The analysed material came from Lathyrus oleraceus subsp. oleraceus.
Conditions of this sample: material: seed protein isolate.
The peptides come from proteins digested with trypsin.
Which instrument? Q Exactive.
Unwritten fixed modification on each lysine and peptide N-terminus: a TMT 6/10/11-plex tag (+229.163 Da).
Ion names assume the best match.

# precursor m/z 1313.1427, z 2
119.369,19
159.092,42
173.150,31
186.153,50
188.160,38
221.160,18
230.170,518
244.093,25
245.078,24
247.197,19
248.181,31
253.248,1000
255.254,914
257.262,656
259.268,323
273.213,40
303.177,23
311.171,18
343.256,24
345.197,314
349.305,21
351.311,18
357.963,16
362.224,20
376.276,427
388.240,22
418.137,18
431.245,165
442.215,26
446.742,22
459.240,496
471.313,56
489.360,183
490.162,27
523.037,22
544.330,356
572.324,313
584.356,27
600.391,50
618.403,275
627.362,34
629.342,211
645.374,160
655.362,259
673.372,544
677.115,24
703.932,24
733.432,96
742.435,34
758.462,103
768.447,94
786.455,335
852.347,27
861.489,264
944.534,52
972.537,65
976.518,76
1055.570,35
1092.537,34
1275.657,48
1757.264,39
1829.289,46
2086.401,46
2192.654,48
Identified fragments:
376.276 → y1 +K
489.360 → y2 +I
618.403 → y3 +E
733.432 → y4 +D
861.489 → y6 +GA
976.518 → y7 +D
345.197 → b1 +D
459.240 → b2 +N
572.324 → b3 +L
673.372 → b4 +T
786.455 → b5 +L
972.537 → b6 +W
600.391 → y3-H2O
442.215 → b2-NH3
655.362 → b4-H2O
768.447 → b5-H2O
1055.570 → b7-H2O
431.245 → a2
544.330 → a3
645.374 → a4
758.462 → a5
244.093 → internal QD
245.078 → internal DE
490.162 → internal DMQD
159.092 → W immonium
230.170 → tag ion
Top candidate: DNLTLWTSDMQDDGADEIK
Certainty: 99%
Molecular formula: C106[13C]8H179N25[15N]2O41S
Calculated mass: 2624.2682 Da
Bond coverage: 12 of 18